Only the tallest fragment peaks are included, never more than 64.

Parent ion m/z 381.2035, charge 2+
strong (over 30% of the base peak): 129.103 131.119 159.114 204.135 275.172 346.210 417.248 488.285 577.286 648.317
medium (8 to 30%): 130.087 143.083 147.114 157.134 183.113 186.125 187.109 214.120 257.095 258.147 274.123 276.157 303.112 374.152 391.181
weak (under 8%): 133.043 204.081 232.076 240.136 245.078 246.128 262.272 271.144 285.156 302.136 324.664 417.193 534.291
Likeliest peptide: LC(+57.02)AAAAGK (0.99)
PTMs: carbamidomethylation on C2 | Monoisotopic mass: 760.3902 Da | Mass error: +3.0 ppm | Explained intensity: 61% | Backbone bonds with an ion: 7 of 7 | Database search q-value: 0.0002 | Observed mass: 760.392 Da | Residues whose order the peaks leave open: none
Peak annotations: 129.103 y1-H2O+, 130.087 y1-NH3+, 133.043 immonium C(cam), 143.083 internal-AA, 147.114 y1+, 186.125 y2-H2O+, 187.109 y2-NH3+, 204.081 internal-C(+57.02)A-CO, 204.135 y2+, 214.120 internal-AAA, 232.076 internal-C(+57.02)A, 246.128 a2+, 258.147 y3-NH3+, 274.123 b2+, 275.172 y3+, 285.156 internal-AAAA, 303.112 internal-C(+57.02)AA, 324.664 y7++, 346.210 y4+, 374.152 internal-C(+57.02)AAA, 417.248 y5+, 488.285 y6+, 648.317 y7+

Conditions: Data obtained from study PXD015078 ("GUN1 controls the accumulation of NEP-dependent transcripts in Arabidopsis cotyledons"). The origin of the sample is Arabidopsis thaliana. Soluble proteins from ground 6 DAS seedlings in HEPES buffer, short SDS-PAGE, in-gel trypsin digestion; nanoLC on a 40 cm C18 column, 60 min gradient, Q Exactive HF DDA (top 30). The sample: strain: Col-0; genotype: wild type; material: seedlings (cotyledons); treatment: none (no lincomycin); time: 6 days after sowing; extract: soluble protein fraction. Protease used: trypsin.